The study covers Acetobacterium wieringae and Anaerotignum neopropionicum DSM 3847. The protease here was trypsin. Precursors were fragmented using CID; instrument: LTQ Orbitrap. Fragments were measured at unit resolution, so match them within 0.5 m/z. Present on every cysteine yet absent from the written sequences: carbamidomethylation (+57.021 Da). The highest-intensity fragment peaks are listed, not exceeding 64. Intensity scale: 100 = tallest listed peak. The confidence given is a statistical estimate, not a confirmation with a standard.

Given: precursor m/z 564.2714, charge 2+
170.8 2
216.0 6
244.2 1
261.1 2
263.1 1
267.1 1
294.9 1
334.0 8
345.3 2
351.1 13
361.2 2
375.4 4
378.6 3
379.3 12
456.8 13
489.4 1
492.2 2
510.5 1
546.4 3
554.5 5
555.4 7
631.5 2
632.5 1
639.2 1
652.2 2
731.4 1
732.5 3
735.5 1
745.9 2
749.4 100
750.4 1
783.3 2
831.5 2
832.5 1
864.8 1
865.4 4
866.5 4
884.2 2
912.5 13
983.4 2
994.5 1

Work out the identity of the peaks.
652.2 = y6, 749.4 = y7 +P, 375.4 = y7^2, 912.5 = y8 +Y, 456.8 = y8^2, 983.4 = y9 +A, 216.0 = b3 +SGA, 379.3 = b4 +Y, 884.2 = b9, 732.5 = y7-NH3, 351.1 = a4, 555.4 = parent-H2O^2, 750.4 = y7 13C

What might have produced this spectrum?
SGAYPYGSTPK, 0.99